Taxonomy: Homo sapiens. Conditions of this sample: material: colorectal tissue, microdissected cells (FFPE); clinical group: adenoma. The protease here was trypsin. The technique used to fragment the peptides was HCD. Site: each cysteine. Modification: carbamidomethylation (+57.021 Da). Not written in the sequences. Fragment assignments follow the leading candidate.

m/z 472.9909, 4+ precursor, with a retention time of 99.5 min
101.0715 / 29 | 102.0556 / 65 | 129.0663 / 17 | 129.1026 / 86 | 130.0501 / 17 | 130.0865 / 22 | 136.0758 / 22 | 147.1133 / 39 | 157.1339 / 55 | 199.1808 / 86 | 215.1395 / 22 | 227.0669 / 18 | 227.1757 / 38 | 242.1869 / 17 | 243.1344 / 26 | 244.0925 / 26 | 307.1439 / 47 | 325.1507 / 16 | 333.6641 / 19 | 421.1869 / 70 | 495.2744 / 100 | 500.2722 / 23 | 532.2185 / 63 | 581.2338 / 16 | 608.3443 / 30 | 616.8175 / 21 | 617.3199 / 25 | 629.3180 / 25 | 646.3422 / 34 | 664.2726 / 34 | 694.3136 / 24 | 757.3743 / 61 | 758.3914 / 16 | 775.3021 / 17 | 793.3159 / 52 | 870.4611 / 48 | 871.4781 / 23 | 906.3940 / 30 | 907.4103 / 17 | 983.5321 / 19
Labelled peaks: 101.0715 [immonium Q], 102.0556 [immonium E], 129.1026 [y1-H2O], 130.0865 [y1-NH3], 147.1133 [y1], 199.1808 [int(II-CO)], 215.1395 [int(LE-CO)], 227.1757 [int(II)], 242.1869 [b2], 243.1344 [int(LE)], 244.0925 [int(DQ)], 307.1439 [y2], 421.1869 [y3], 500.2722 [b4], 532.2185 [y4-NH3], 629.3180 [b5], 664.2726 [y5], 757.3743 [b6], 775.3021 [y6-H2O], 793.3159 [y6], 870.4611 [b7], 906.3940 [y7]
Proposed peptide: KLEEEQIILEDQNCK (99%)
Modifications: only the fixed ones
Formula: C79H133N21O30S
Monoisotopic mass: 1887.9248 Da
Precursor error: +5.1 ppm
Observed mass: 1887.934 Da